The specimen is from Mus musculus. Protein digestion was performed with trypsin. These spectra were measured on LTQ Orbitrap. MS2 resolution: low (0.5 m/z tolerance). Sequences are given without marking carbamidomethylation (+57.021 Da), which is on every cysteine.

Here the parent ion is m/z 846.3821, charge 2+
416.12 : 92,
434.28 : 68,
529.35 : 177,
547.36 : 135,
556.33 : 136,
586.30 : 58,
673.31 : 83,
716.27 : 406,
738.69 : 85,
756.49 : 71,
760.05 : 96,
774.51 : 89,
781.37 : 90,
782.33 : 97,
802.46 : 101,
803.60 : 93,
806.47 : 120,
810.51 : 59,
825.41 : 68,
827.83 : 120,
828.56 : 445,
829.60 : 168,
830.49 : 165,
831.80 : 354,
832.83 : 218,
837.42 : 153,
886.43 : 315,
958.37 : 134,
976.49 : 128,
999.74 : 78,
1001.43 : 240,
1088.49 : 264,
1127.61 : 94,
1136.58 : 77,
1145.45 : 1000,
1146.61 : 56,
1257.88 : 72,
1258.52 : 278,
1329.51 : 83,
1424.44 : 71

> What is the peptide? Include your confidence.
1. GSAFAIGSDGLCCQSR(+6.02)	almost certain, 99%

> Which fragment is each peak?
416.12 -> b5-H2O; 434.28 -> b5; 529.35 -> b6-H2O; 547.36 -> b6; 556.33 -> y4; 586.30 -> b7-H2O; 673.31 -> b8-H2O; 716.27 -> y5; 774.51 -> y14(2+); 806.47 -> b9; 837.42 -> precursor-H2O(2+); 886.43 -> y7; 976.49 -> b11; 1001.43 -> y8; 1088.49 -> y9; 1136.58 -> b12; 1145.45 -> y10; 1146.61 -> y10 M+1; 1258.52 -> y11; 1329.51 -> y12; 1424.44 -> b14

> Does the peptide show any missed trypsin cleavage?
Zero.

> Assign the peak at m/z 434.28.
The m/z 434.28 peak is b5, meaning the first 5 residues (GSAFA), charge 1+.